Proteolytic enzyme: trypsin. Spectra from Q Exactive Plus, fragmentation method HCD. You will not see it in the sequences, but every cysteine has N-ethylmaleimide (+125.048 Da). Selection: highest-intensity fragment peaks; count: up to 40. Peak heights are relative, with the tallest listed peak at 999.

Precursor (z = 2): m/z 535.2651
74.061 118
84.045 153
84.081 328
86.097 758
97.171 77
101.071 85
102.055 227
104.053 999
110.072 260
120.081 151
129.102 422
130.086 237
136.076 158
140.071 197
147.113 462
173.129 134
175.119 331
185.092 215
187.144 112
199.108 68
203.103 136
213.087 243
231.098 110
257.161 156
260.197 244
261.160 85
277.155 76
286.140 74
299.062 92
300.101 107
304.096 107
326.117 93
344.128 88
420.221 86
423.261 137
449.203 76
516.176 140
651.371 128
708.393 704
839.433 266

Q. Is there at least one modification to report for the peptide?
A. Negative.

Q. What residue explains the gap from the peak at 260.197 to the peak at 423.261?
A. Observed difference: 163.064. Matching residue: tyrosine (Y). Residue mass: 163.063.

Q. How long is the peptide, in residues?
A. Residues: 9.

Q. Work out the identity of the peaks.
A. 147.113 -> y1 +K | 260.197 -> y2 +I | 423.261 -> y3 +Y | 651.371 -> y5 +DL | 708.393 -> y6 +G | 839.433 -> y7 +M | 420.221 -> y7++ | 231.098 -> b2 +ET | 129.102 -> y1-H2O | 130.086 -> y1-NH3 | 213.087 -> b2-H2O | 344.128 -> b3-H2O | 516.176 -> b5-H2O | 102.055 -> a1 | 203.103 -> a2 | 277.155 -> internal LY | 286.140 -> internal GDL | 304.096 -> internal MGD | 449.203 -> internal GDLY | 74.061 -> imm(T) | 84.045 -> imm(E-H2O) | 84.081 -> imm(K-NH3) | 86.097 -> imm(L/I) | 104.053 -> imm(M) | 136.076 -> imm(Y)

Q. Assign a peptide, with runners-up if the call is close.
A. ETMGDLYIK (near certain)

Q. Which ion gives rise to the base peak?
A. m/z 104.053 is due to imm(M), that is, the immonium ion of methionine.